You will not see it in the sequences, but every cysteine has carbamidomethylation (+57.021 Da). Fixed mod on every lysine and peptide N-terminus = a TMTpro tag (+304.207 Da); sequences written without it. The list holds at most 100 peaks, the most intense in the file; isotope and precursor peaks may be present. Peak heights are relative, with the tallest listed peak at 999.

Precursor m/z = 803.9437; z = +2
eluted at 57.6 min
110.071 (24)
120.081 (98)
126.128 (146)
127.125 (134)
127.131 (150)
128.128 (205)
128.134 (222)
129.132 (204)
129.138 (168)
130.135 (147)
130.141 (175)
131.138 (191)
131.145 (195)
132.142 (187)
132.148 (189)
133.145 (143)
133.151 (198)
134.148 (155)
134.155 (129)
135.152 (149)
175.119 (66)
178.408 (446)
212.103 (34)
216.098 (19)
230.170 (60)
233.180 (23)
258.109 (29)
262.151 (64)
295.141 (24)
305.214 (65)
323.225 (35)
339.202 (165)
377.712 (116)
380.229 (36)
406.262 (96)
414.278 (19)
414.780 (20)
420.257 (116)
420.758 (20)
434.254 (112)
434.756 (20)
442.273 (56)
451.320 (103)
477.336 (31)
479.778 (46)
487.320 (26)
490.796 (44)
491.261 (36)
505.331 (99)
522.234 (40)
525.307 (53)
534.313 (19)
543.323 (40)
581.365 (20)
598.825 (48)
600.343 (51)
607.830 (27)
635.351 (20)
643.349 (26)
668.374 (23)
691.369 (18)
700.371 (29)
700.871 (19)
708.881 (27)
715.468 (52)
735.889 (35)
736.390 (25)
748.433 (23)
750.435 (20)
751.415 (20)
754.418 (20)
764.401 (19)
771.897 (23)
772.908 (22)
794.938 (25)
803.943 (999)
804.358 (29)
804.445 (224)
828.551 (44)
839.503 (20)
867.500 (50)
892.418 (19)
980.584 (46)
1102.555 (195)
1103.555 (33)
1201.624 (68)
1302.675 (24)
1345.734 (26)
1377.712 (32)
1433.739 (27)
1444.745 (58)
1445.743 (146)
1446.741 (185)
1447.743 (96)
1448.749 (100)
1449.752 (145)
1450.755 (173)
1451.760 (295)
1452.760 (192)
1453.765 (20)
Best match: TVPLIQEMESR
Reliability: 99%
Modified residues: only the fixed ones
Precursor error: +0.5 ppm
Share of listed intensity explained: 57%
Cleavages seen: 7 of 10
Organism: Homo sapiens
Measured neutral mass: 1605.873 Da
Termini: one end was not made by the enzyme
Ions assigned: 175.119 y1, 262.151 y2, 522.234 y4, 892.418 y7, 1102.555 y9, 1201.624 y10, 406.262 b1, 505.331 b2, 715.468 b4, 828.551 b5, 1345.734 b9, 487.320 b2-H2O, 477.336 a2, 794.938 prec-H2O++, 803.943 prec++, 305.214 tag ion, 126.128 reporter ion, 127.125 reporter ion, 127.131 reporter ion, 128.128 reporter ion, 128.134 reporter ion, 129.132 reporter ion, 129.138 reporter ion, 130.135 reporter ion, 130.141 reporter ion, 131.138 reporter ion, 131.145 reporter ion, 132.142 reporter ion, 132.148 reporter ion, 133.145 reporter ion, 133.151 reporter ion, 134.148 reporter ion, 134.155 reporter ion, 135.152 reporter ion, 804.445 prec++ iso1, 1103.555 y9 iso1

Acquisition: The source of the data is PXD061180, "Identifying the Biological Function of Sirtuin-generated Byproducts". Derived from Homo sapiens. The sample: strain: HCT116; material: cell lysate; extract: soluble fraction after 48-58 °C heat gradient; multiplexed treatments: water control, O-acetyl-ADP-ribose, ADP-ribose, nicotinamide, NAD, AMP (1 mM each). Cleaved with trypsin. Mass spectrometer Orbitrap Fusion Lumos, fragmentation HCD.